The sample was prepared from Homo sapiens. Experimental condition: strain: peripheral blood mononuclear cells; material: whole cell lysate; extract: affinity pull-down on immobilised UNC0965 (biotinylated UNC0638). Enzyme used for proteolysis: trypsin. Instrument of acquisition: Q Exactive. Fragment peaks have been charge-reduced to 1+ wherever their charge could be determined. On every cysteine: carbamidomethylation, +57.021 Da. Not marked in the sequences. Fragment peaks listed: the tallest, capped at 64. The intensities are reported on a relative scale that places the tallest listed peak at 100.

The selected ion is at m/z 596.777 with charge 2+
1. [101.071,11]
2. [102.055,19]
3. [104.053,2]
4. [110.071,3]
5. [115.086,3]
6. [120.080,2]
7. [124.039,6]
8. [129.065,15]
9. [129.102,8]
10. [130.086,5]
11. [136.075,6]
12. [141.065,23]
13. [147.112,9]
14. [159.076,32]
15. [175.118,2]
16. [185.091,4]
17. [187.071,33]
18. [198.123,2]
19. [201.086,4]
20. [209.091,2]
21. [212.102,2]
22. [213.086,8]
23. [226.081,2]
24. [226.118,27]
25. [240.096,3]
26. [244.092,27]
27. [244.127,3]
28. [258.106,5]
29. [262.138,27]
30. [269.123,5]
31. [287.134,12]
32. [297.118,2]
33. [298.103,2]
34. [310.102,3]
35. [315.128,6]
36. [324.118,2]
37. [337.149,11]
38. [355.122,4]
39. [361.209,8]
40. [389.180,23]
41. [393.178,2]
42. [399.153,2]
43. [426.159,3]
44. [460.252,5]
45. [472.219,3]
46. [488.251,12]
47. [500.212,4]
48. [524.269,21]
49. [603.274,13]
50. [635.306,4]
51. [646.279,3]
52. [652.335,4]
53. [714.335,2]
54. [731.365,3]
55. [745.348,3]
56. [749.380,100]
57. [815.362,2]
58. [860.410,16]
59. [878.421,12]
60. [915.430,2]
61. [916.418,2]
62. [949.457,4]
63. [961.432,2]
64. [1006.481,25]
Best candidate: GEGAEPQYVDK
ID confidence: 99%
PTMs: none; Formula: C51H77N13O20; Explained intensity: 81%; Cleavages seen: 8 of 10; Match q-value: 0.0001; Protein's organism: Homo sapiens; Stretches of unproven order: G1-E2, P6-Q7
Peaks accounted for: 101.071: immonium Q; 102.055: immonium E; 129.065: GA internal; 129.102: y1-H2O+; 130.086: y1-NH3+; 136.075: immonium Y; 147.112: y1+; 159.076: a2+; 187.071: b2+; 198.123: PQ-CO internal; 201.086: AE internal; 226.081: b3-H2O+; 226.118: PQ internal; 240.096: EGA-H2O internal; 244.092: b3+; 244.127: y2-H2O+; 258.106: EGA internal; 262.138: y2+; 287.134: a4+; 297.118: b4-H2O+; 315.128: b4+; 361.209: y3+; 389.180: PQY internal; 426.159: b5-H2O+; 488.251: PQYV internal; 524.269: y4+; 603.274: PQYVD internal; 635.306: y5-NH3+; 731.365: y6-H2O+; 749.380: y6+; 860.410: y7-H2O+; 878.421: y7+; 949.457: y8+; 1006.481: y9+